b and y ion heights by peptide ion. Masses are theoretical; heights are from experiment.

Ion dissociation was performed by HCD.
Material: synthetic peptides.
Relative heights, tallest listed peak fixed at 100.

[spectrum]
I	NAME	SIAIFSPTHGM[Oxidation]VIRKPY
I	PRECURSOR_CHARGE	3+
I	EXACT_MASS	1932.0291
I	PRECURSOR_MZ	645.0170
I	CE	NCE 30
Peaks
182.081 10.0 (y1)
201.123 86.7 (b2)
272.160 95.0 (b3)
279.134 21.7 (y2)
385.245 10.0 (b4)
407.229 5.0 (y3)
558.803 10.0 (y9++)
609.327 5.0 (y10++)
657.853 50.0 (y11++)
676.414 3.3 (y5)
701.369 50.0 (y12++)
774.903 100.0 (y13++)
831.445 33.3 (y14++)
866.964 85.0 (y15++)
979.539 8.3 (y8)
1116.598 3.3 (y9)
1314.699 3.3 (y11)

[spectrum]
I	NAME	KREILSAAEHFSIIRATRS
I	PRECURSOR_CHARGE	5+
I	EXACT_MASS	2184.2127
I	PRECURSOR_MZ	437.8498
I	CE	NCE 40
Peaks
106.050 7.0 (y1)
207.627 5.0 (b3++)
262.151 4.0 (y2)
264.169 5.0 (b4++)
285.203 5.0 (b2)
320.711 3.0 (b5++)
352.214 5.0 (y6++)
363.199 3.0 (y3)
379.212 4.0 (b10+++)
396.560 40.0 (y10+++)
399.745 5.0 (b7++)
408.756 23.0 (y7++)
414.246 21.0 (b3)
428.235 4.0 (b11+++)
434.236 20.0 (y4)
439.574 4.0 (y11+++)
452.272 50.0 (y8++)
463.253 9.0 (y12+++)
486.932 13.0 (y13+++)
515.943 5.0 (y14+++)
525.806 100.0 (y9++)
527.330 15.0 (b4)
568.315 3.0 (b10++)
594.336 58.0 (y10++)
640.414 3.0 (b5)
641.849 6.0 (b11++)
658.857 28.0 (y11++)
685.365 6.0 (b12++)
686.380 26.0 (y18+++)
694.376 33.0 (y12++)
703.421 2.0 (y6)
729.894 11.0 (y13++)
773.410 11.0 (y14++)
798.483 4.0 (b7)
816.505 3.0 (y7)
869.520 4.0 (b8)
886.494 17.0 (y16++)
903.537 4.0 (y8)
1050.605 2.0 (y9)

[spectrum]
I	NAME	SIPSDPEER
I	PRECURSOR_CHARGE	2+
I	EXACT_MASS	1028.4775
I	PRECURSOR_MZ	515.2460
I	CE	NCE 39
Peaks
175.119 11.0 (y1)
201.123 4.0 (b2)
265.632 1.0 (y4++)
304.162 15.0 (y2)
415.188 8.0 (y7++)
433.204 1.0 (y3)
530.257 100.0 (y4)
645.284 10.0 (y5)
732.316 26.0 (y6)
829.369 17.0 (y7)

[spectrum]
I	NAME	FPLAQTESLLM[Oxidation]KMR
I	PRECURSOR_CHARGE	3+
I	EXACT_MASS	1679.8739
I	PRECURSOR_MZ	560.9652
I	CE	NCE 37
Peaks
175.119 73.3 (y1)
245.128 83.3 (b2)
291.149 13.3 (y4++)
306.159 45.0 (y2)
347.691 18.3 (y5++)
358.213 13.3 (b3)
404.233 13.3 (y6++)
429.250 21.7 (b4)
434.254 95.0 (y3)
447.749 28.3 (y7++)
512.270 36.7 (y8++)
557.308 16.7 (b5)
562.794 43.3 (y9++)
581.290 98.3 (y4)
626.823 21.7 (y10++)
658.356 6.7 (b6)
662.342 83.3 (y11++)
694.374 100.0 (y5)
718.884 43.3 (y12++)
767.410 15.0 (y13++)
787.398 8.3 (b7)
807.458 33.3 (y6)
874.430 6.7 (b8)
894.490 95.0 (y7)
1023.533 53.3 (y8)
1124.580 78.3 (y9)
1252.639 6.7 (y10)
1323.676 6.7 (y11)

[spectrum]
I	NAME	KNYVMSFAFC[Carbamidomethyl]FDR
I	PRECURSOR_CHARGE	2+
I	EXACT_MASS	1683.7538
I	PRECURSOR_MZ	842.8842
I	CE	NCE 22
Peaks
175.119 42.0 (y1)
243.145 13.0 (b2)
406.208 28.0 (b3)
505.277 46.0 (b4)
597.245 38.0 (y4)
636.317 47.0 (b5)
815.350 73.0 (y6)
1049.451 59.0 (y8)
1180.491 100.0 (y9)
1279.560 33.0 (y10)
1442.623 43.0 (y11)
1556.666 58.0 (y12)

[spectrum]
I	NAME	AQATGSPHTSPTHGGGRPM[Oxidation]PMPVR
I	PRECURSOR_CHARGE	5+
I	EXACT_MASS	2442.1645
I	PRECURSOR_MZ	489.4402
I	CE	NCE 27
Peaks
175.119 11.1 (y1)
200.103 100.0 (b2)
271.140 14.3 (b3)
371.240 3.2 (y3)
436.553 44.4 (y12+++)
470.236 14.3 (y13+++)
502.587 12.7 (y14+++)
531.598 14.3 (y15+++)
565.280 31.7 (y16+++)
585.797 98.4 (y11++)
610.967 23.8 (y17+++)
643.317 93.7 (y18+++)
654.327 20.6 (y12++)
672.328 11.1 (y19+++)
691.335 68.3 (y20+++)
704.850 9.5 (y13++)
725.018 15.9 (y21+++)
753.377 14.3 (y14++)
796.893 7.9 (y15++)
847.417 15.9 (y16++)
915.946 4.8 (y17++)
938.433 4.8 (b10)

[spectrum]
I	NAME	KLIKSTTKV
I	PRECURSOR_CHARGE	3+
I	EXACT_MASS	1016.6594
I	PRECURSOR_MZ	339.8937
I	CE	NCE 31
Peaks
118.086 46.7 (y1)
242.186 53.3 (b2)
246.181 80.0 (y2)
332.205 40.0 (y6++)
347.229 60.0 (y3)
355.270 40.0 (b3)
445.289 20.0 (y8++)
448.277 40.0 (y4)
535.309 100.0 (y5)
663.404 93.3 (y6)
772.493 13.3 (b7)
776.488 26.7 (y7)